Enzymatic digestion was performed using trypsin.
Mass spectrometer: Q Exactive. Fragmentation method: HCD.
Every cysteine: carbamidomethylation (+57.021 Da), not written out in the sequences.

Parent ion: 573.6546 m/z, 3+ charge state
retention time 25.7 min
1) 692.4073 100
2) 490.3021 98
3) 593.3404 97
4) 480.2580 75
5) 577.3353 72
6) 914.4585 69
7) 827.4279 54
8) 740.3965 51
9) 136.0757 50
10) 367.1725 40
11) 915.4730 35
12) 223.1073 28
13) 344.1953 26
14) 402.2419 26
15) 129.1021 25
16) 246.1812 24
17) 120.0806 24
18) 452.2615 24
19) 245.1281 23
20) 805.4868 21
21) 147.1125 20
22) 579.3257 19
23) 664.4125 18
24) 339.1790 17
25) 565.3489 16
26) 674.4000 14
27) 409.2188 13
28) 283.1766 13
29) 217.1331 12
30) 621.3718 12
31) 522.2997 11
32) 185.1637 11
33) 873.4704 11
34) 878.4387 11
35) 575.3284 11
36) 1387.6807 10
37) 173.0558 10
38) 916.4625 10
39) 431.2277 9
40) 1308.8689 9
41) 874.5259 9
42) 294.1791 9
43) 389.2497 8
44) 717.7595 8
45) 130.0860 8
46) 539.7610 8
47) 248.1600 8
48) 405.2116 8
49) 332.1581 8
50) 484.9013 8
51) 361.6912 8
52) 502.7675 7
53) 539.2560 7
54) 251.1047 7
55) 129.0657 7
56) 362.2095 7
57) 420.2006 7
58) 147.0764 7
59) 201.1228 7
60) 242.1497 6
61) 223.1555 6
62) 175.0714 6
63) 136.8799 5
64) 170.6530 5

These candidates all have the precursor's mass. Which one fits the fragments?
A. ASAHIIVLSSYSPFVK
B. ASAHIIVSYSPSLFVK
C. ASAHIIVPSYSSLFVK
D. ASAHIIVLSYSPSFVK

A = ASAHIIVLSSYSPFVK.

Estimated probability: 99%
Fragment annotation: {"y1": 147.11, "y2": 246.18, "y4": 490.30, "y5": 577.34, "y6": 740.40, "y7": 827.43, "y8": 914.46, "b4": 367.17, "b5": 480.26, "b6": 593.34, "b7": 692.41, "b8": 805.49, "y1-H2O": 129.10, "y1-NH3": 130.09, "y7-H2O²⁺": 405.21, "b6-H2O": 575.33, "b7-H2O": 674.40, "a4": 339.18, "a5": 452.26, "a6": 565.35, "a7": 664.41, "SS-CO internal": 147.08, "SS internal": 175.07, "LS internal": 201.12, "PF-CO internal": 217.13, "SY-CO internal": 223.11, "PF internal": 245.13, "SY internal": 251.10, "SPF internal": 332.16, "PFV internal": 344.20, "SAHI internal": 409.22, "SPFV internal": 431.23, "F immonium": 120.08, "Y immonium": 136.08}